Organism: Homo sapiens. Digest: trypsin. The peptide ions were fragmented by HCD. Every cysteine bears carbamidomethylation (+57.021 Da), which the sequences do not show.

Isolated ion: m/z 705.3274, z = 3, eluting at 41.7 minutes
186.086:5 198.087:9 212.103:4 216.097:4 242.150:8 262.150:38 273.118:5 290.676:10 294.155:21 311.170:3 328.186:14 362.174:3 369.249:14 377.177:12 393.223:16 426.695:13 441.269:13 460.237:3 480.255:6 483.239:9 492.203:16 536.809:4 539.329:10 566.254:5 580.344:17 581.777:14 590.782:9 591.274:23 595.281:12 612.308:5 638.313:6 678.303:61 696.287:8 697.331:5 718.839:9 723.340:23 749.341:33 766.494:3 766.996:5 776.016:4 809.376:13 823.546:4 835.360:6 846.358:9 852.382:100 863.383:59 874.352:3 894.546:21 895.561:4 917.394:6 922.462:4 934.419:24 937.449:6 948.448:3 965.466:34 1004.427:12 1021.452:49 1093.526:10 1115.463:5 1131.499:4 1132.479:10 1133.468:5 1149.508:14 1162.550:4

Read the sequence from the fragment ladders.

The precursor's neutral mass is 2112.960 Da, given m/z 705.3274 and charge 3+.

y-ion series, C-terminus onward, starting at 19.018 (water plus a proton):
y2 262.150: +243.132 = a gap that fits D + K, or R + S (order open)
y3 377.177: +115.027 = D
y4 492.203: +115.026 = D
y5 591.274: +99.071 = V
y6 678.303: +87.029 = S
y7 749.341: +71.038 = A
y8 863.383: +114.042 = N
y9 934.419: +71.036 = A
y10 1021.452: +87.033 = S
y11 1149.508: +128.056 = Q
MH+ minus the last y ion: 964.46 = a stretch that the mass alone does not identify

b ladder as read from the N-terminus, with a proton (1.007) as the base:
b2 294.155: +293.148 = a gap that fits H + R (order open)
b3 393.223: +99.068 = V
b4 480.255: +87.032 = S
b5 595.281: +115.026 = D
b6 723.340: +128.059 = Q
b7 852.382: +129.042 = E
b8 965.466: +113.084 = L/I
b9 1093.526: +128.060 = Q

Putting the steps together: (293.148 Da)VSDQELQSANASVDD(243.132 Da). This is not a full sequence. Each L may be isoleucine.

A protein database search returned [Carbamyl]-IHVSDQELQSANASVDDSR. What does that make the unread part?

[Carbamyl]-IH accounts for the 293.148 gap (calc. 293.149).
SR accounts for the 243.132 gap (calc. 243.133).
Its calculated mass is 2112.967 Da, and the precursor gives 2112.960.

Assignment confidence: 99%
Interpreted peaks:
- int. AN, 186.09
- int. QS-18, 198.09
- int. QS, 216.10
- int. LQ, 242.15
- y2, 262.15
- int. SAN, 273.12
- b2, 294.16
- b6^2, 362.17
- y3, 377.18
- b3, 393.22
- b7^2, 426.70
- b4, 480.26
- b8^2, 483.24
- y4, 492.20
- y11-18^2, 566.25
- b10-18^2, 581.78
- b10^2, 590.78
- y5, 591.27
- b5, 595.28
- y6, 678.30
- b13^2, 718.84
- b6, 723.34
- y7, 749.34
- b7-17, 835.36
- y8-17, 846.36
- b7, 852.38
- y8, 863.38
- y9-17, 917.39
- y9, 934.42
- b8-17, 948.45
- b8, 965.47
- y10-17, 1004.43
- y10, 1021.45
- b9, 1093.53
- y11-18, 1131.50
- y11-17, 1132.48
- y11, 1149.51
- b10-18, 1162.55